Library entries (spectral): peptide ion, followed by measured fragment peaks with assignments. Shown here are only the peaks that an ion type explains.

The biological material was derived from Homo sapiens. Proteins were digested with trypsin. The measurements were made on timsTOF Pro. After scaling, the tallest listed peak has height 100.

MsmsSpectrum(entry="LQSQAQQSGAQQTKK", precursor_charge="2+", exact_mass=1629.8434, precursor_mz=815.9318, peaks=[(225.124, 41, "b2-NH3"), (242.151, 23, "b2"), (275.208, 24, "y2"), (329.184, 32, "b3"), (376.251, 28, "y3"), (457.244, 37, "b4"), (528.275, 53, "b5"), (543.778, 36, "y10-NH3^2"), (632.384, 27, "y5"), (651.841, 48, "y12^2"), (656.336, 28, "b6"), (695.359, 100, "y13^2"), (759.386, 35, "y14^2"), (784.399, 34, "b7"), (806.915, 24, "precursor-H2O^2"), (807.415, 32, "precursor-NH3^2"), (847.466, 90, "y8"), (975.524, 38, "y9"), (1103.575, 22, "y10"), (1174.628, 46, "y11"), (1372.689, 51, "y13-NH3")])
Match probability: 99%

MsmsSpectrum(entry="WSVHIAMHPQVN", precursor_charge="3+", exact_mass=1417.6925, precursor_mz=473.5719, peaks=[(256.111, 28, "b2-H2O"), (324.167, 32, "internal SVH"), (340.146, 32, "internal AMH"), (363.180, 46, "y6^2"), (440.214, 40, "y4-NH3"), (453.228, 42, "internal HIAM"), (457.240, 59, "y4"), (481.733, 55, "b8^2"), (510.247, 99, "b4"), (515.254, 100, "y9-NH3^2"), (530.268, 66, "b9^2"), (585.781, 64, "b10-NH3^2"), (594.299, 41, "y5"), (608.303, 59, "y11-NH3^2"), (623.332, 42, "b5"), (635.316, 38, "b11-NH3^2"), (643.827, 35, "b11^2"), (909.455, 41, "y8")])
Match probability: 99%

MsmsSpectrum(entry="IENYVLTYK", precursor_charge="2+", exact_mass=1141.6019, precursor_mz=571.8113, peaks=[(310.181, 10, "y2"), (357.176, 13, "b3"), (377.184, 14, "internal NYV"), (389.146, 9, "internal ENY-H2O"), (407.159, 14, "internal ENY"), (411.226, 41, "y3"), (506.299, 12, "y4-H2O"), (524.311, 100, "y4"), (623.378, 59, "y5"), (786.444, 43, "y6"), (883.456, 10, "y7-NH3"), (900.484, 97, "y7"), (1011.522, 11, "y8-H2O"), (1012.503, 12, "y8-NH3"), (1029.521, 89, "y8")])
Match probability: 99%